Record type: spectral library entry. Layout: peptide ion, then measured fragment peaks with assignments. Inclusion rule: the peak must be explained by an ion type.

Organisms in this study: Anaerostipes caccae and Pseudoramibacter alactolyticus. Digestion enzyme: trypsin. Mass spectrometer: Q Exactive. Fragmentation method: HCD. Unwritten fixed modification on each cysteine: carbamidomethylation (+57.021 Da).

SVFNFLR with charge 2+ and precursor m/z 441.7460
72.081	18	immonium V
86.097	23	immonium L/I
87.056	7	immonium N
120.081	37	immonium F
158.092	3	y1-NH3+
159.113	100	a2+
175.119	10	y1+
187.108	15	b2+
233.166	2	int. FL-CO
234.124	2	int. FN-CO
261.159	2	int. FL
262.119	8	int. FN
271.177	2	y2-NH3+
288.204	3	y2+
348.694	2	y5++
409.186	3	int. FNF
418.245	2	y3-NH3+
435.273	7	y3+
532.291	6	y4-NH3+
549.316	15	y4+
679.354	4	y5-NH3+
696.382	50	y5+
Confidence in the match: near certain, 99%

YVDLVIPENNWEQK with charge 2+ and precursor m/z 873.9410
129.102	4	y1-H2O+
136.076	22	immonium Y
147.113	2	y1+
185.165	2	int. LV-CO
201.124	4	int. DL-CO
213.159	3	int. LV
229.118	9	int. DL
235.144	18	a2+
263.139	13	b2+
328.187	23	int. VDL
341.146	3	int. PEN
378.166	44	b3+
386.205	3	y3-H2O+
427.257	5	int. VDLV
441.273	5	int. DLVI
455.188	6	int. PENN
463.254	11	a4+
491.250	30	b4+
562.320	8	a5+
590.314	16	b5+
641.269	6	int. PENNW
704.341	4	y5+
770.306	8	int. PENNWE
818.376	8	y6+
947.428	4	y7+
1026.464	3	y8-H2O+
1027.453	10	y8-NH3+
1044.475	100	y8+
1157.559	33	y9+
1256.620	10	y10+
1484.746	6	y12+
Confidence in the match: near certain, 99%

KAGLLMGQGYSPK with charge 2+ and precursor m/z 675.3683
101.108	7	a1+
104.053	6	immonium M
129.102	100	y1-H2O+
130.087	16	y1-NH3+
136.076	16	immonium Y
143.118	9	int. GL-CO
147.113	28	y1+
171.113	8	int. GL
183.113	9	b2-NH3+
200.140	14	b2+
226.156	8	y2-H2O+
242.150	10	int. AGL
244.166	63	y2+
314.174	7	y3-NH3+
331.198	18	y3+
342.247	11	a4+
370.243	11	b4+
551.280	12	y5+
666.364	7	p-H2O++
736.367	23	y7+
867.403	33	y8+
980.494	28	y9+
1019.530	7	b10+
1088.547	9	b11-H2O+
1106.555	10	b11+
1150.575	22	y11+
Confidence in the match: near certain, 99%

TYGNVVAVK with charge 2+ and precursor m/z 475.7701
72.081	19	immonium V
74.061	17	a1+
84.081	13	immonium K-NH3
87.056	6	immonium N
129.102	14	y1-H2O+
130.087	5	y1-NH3+
136.076	25	immonium Y
143.118	7	int. VA-CO
147.113	14	y1+
171.113	2	int. VA
171.150	7	int. VV-CO
172.072	4	int. GN
199.145	5	int. VV
237.124	100	a2+
246.181	8	y2+
265.119	6	b2+
270.181	3	int. VVA
271.140	11	int. GNV
317.218	12	y3+
370.210	4	int. GNVV
416.286	7	y4+
515.356	4	y5+
629.402	3	y6+
686.420	37	y7+
849.480	7	y8+
Confidence in the match: near certain, 99%

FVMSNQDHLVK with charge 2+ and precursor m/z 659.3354
101.071	2	immonium Q
104.053	17	immonium M
110.072	5	immonium H
120.081	85	immonium F
129.102	11	y1-H2O+
130.086	8	y1-NH3+
147.113	16	y1+
191.084	3	int. MS-CO
219.079	3	int. MS
219.149	100	a2+
246.181	8	y2+
247.144	47	b2+
251.150	4	int. HL
350.217	2	int. HLV
359.265	3	y3+
470.745	4	y8++
496.326	12	y4+
536.268	7	y9++
611.347	5	y5+
650.328	2	p-H2O++
722.377	1	y6-NH3+
739.406	3	y6+
853.451	11	y7+
923.451	2	y8-NH3+
940.481	28	y8+
1071.524	45	y9+
1170.583	3	y10+
1171.543	3	b10+
Confidence in the match: near certain, 99%